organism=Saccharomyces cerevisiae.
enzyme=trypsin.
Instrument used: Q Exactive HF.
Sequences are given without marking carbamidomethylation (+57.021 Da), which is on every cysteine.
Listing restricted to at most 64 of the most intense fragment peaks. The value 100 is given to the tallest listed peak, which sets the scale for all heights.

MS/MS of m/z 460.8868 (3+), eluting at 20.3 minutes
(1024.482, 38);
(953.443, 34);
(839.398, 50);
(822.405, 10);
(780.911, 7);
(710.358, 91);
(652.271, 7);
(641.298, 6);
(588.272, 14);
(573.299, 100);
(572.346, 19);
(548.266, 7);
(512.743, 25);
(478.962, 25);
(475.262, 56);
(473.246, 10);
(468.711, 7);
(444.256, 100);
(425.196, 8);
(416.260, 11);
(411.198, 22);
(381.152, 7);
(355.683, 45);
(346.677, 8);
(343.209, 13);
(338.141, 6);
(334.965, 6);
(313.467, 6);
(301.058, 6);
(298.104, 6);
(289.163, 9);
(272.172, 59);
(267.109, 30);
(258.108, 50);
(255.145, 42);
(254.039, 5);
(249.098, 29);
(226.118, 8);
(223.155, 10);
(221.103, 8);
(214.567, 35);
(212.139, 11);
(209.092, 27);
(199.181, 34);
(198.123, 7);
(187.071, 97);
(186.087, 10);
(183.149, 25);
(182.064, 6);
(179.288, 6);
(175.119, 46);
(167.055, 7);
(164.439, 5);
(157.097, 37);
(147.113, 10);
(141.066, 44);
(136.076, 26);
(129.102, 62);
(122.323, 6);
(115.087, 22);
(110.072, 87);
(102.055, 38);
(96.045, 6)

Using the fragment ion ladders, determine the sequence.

For precursor m/z 460.8868 and charge 3+: neutral mass 1379.639 Da.

y series read C-terminus first; origin at water plus a proton (19.018):
y1 175.119: +156.101 = R
y2 272.172: +97.053 = P
y3 343.209: +71.037 = A
y4 444.256: +101.047 = T
y5 573.299: +129.043 = E
y6 710.358: +137.059 = H
y7 839.398: +129.040 = E
y8 953.443: +114.045 = N
y9 1024.482: +71.039 = A
From the last y ion to the intact peptide (MH+): 356.16 = a gap, left open

These steps get as far as [gap 356.16]ANEHETAPR, leaving the gaps open.

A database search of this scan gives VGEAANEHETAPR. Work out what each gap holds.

The gap of 356.16 is VGEA, calculated 356.170.
Calculated mass 1379.643 Da; observed 1379.639 Da.

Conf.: very strong, 99%
What each peak is: y1 175.12 | y2 272.17 | y3 343.21 | y4 444.26 | y5 573.30 | y6 710.36 | y6++ 355.68 | y7 839.40 | y8 953.44 | y9 1024.48 | y9++ 512.74 | y10++ 548.27 | y12++ 641.30 | b2 157.10 | y2-NH3 255.15 | y6-H2O++ 346.68 | y7-H2O++ 411.20 | y8-NH3++ 468.71 | a2 129.10 | internal AN 186.09 | internal GE 187.07 | internal EH-H2O 249.10 | internal GEA 258.11 | internal EH 267.11 | internal NEH 381.15 | immonium E 102.06 | immonium H 110.07